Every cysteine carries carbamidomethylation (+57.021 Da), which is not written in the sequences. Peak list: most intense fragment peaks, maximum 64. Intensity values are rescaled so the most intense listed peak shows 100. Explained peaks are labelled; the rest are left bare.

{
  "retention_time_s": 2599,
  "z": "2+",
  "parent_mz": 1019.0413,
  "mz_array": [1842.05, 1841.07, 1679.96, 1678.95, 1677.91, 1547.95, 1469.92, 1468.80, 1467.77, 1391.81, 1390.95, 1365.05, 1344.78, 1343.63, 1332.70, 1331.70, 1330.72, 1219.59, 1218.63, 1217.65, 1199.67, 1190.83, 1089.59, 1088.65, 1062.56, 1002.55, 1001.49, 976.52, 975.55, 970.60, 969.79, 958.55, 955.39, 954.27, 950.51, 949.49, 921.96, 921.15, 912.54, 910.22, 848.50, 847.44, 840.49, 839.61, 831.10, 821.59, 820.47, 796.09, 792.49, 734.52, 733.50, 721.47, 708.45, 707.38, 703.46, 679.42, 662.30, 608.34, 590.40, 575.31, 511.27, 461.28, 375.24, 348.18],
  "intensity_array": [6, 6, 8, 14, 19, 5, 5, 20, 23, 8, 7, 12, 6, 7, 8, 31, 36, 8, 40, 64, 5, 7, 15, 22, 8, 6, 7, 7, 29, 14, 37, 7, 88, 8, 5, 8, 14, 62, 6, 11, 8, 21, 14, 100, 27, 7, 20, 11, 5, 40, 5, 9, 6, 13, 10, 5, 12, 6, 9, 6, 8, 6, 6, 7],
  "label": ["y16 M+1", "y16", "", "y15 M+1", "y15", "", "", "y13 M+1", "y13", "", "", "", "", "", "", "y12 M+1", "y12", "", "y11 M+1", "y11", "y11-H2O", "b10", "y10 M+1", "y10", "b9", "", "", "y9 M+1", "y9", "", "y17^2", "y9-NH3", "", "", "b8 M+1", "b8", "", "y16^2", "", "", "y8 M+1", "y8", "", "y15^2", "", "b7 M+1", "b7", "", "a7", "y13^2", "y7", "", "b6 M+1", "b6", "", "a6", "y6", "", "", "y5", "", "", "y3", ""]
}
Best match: VPYPIHIELQNASAESIR - 99%
Precursor mass error: -0.5 ppm
Intensity explained: 69%
Bond coverage: 13 of 17
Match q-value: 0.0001
Observed mass: 2036.068 Da
Order not fixed by the main ion series: P4-I5, A14-E15, S16-R18

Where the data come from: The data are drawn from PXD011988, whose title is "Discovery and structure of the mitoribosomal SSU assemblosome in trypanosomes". Taxon: Trypanosoma brucei brucei TREU927. Reduction (TCEP), alkylation (iodoacetamide), Lys-C and trypsin digestion, Sep-Pak tC18 cleanup; LC-MS/MS on LTQ Orbitrap Elite, 120,000 resolution MS1, ion trap fragmentation. Recorded for this sample: strain: TREU927; material: affinity-purified mitoribosomal small subunit assembly intermediate. The digestion used trypsin. MS used: LTQ Orbitrap Elite. MS2 resolution: low (0.5 m/z tolerance).